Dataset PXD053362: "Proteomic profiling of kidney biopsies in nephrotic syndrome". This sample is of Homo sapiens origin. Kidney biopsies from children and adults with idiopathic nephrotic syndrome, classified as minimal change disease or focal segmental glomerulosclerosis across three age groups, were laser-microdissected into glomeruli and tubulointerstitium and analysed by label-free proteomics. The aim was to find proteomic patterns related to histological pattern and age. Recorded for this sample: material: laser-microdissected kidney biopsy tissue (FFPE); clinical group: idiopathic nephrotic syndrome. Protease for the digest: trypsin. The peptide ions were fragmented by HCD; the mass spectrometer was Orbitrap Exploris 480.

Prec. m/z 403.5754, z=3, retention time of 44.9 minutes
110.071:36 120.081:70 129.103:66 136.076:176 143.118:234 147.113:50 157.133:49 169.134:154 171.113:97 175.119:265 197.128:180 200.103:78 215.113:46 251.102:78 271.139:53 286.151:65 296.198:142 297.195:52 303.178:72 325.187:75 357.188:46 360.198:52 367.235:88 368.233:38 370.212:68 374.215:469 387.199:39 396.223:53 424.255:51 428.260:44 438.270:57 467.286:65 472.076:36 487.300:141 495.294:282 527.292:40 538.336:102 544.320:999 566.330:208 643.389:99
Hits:
* PVVAAGAVGLAQR	99%
Modified residues: none; Error: +0.5 ppm; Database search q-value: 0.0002; From protein: Medium-chain specific acyl-CoA dehydrogenase, mitochondrial (ACADM, P11310); Protein positions: 282-294; Taxon: Homo sapiens; Observed mass: 1207.704 Da
Assigned peaks: int VA-CO (143.12); a2 (169.13); int VA (171.11); y1 (175.12); b2 (197.13); int AQ (200.10); int AAGA (271.14); y2-NH3 (286.15); b3 (296.20); y2 (303.18); y3-NH3 (357.19); b4 (367.24); y3 (374.22); b5 (438.27); y4 (487.30); b6 (495.29); y5-NH3 (527.29); a7 (538.34); y5 (544.32); b7 (566.33); y6 (643.39)